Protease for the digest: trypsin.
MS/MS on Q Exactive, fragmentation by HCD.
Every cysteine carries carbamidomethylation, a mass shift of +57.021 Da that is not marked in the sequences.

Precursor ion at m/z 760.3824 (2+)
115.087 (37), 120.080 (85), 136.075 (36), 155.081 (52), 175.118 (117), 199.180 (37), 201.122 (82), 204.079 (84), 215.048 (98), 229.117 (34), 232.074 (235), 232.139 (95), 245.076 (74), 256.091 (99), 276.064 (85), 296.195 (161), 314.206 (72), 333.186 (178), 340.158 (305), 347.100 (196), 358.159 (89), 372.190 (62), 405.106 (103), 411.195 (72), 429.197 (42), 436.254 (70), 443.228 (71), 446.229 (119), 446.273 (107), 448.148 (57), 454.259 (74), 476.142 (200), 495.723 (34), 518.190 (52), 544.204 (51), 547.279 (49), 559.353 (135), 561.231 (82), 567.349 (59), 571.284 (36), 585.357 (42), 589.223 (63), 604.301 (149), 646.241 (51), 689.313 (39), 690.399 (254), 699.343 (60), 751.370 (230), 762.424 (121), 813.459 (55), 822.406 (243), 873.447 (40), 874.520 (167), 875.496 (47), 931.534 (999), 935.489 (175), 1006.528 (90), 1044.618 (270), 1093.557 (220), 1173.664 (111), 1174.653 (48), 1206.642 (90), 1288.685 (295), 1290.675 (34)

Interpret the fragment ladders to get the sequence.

Precursor m/z 760.3824 at 2+ works out to 1518.750 Da neutral mass.

y fragments, read from the C-terminus, starting with one water and one proton (19.018):
y1 175.118: +156.100 = R
y2 232.139: +57.021 = G
y3 333.186: +101.047 = T
y4 446.273: +113.087 = L/I
y5 559.353: +113.080 = L/I
y6 690.399: +131.046 = M
y8 874.520: +184.121 = perhaps A + L/I (order unknown)
y9 931.534: +57.014 = G
y10 1044.618: +113.084 = L/I
y11 1173.664: +129.046 = E
y12 1288.685: +115.021 = D
Interval from the last y ion to the full peptide (MH+): 231.07 = perhaps A + C(+57.02) (order unknown)

Series: b; read from: N-terminus; start: a proton (1.007):
b2 232.074: +231.067 = perhaps A + C(+57.02) (order unknown)
b3 347.100: +115.026 = D
b4 476.142: +129.042 = E
b5 589.223: +113.081 = L/I
b6 646.241: +57.018 = G

So far the sequence reads [231.067]DELG[184.121]MLLTGR, with masses in place of the unread parts. L is written for L/I.

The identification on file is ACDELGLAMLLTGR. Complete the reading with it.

Gap 231.067 -> AC(+57.02) (231.068)
Gap 184.121 -> LA (184.121)
Calculated mass 1518.753 Da; observed 1518.750 Da.

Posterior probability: 0.99
Explained peaks: 931.534 = y9, 1288.685 = y12, 1044.618 = y10, 690.399 = y6, 232.074 = b2, 751.370 = precursor-H2O++, 476.142 = b4, 347.100 = b3, 333.186 = y3, 874.520 = y8, 559.353 = y5, 175.118 = y1, 1173.664 = y11, 446.273 = y4, 405.106 = CDE internal, 232.139 = y2, 358.159 = DEL internal, 276.064 = CD internal, 204.079 = a2, 561.231 = a5, 245.076 = DE internal, 589.223 = b5, 448.148 = a4, 518.190 = CDEL internal, 646.241 = b6
Probably co-isolated: ISILSALAFGGTVDR [z=2] - 201.122 = b2, 314.206 = b3, 547.279 = y5, 585.357 = b6, 604.301 = y6, 822.406 = y8, 935.489 = y9, 1006.528 = y10, 1093.557 = y11, 1206.642 = y12